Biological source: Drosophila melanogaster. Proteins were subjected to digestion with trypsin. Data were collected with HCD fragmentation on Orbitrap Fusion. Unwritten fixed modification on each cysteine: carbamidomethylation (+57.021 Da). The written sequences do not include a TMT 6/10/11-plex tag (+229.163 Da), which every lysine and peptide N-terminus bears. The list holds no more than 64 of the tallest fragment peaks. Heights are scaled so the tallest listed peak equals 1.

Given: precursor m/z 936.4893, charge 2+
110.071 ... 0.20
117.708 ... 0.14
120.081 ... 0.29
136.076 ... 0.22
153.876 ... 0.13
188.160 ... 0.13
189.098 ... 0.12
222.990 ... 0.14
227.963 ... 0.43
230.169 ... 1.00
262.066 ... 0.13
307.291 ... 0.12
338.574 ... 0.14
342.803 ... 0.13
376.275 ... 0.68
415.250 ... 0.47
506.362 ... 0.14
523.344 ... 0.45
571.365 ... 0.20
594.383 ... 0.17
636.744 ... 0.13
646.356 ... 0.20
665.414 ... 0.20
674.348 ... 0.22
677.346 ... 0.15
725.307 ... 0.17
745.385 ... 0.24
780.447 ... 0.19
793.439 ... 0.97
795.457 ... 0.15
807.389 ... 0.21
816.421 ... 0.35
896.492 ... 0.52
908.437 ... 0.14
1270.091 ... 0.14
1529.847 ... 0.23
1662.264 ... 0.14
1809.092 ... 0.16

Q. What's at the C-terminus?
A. Lysine, K.

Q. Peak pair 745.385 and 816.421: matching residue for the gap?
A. Gap: 71.036 | Match: alanine (A) | Residue mass: 71.037

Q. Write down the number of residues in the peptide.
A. 13 amino acid residues.

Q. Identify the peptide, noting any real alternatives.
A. GQMQAAFEDAAFK
Posterior probability: 99%
Other candidates: -

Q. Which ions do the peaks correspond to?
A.
230.169	cleaved tag
376.275	y1
415.250	b2
523.344	y2
816.421	b6
120.081	imm. F
745.385	b5
674.348	b4
646.356	a4
665.414	y4
780.447	y5
594.383	y3

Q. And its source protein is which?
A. Putative peptidyl-prolyl cis-trans isomerase dodo (dod, P54353), residues 131 to 143.

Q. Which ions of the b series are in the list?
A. b2, b4, b5 and b6.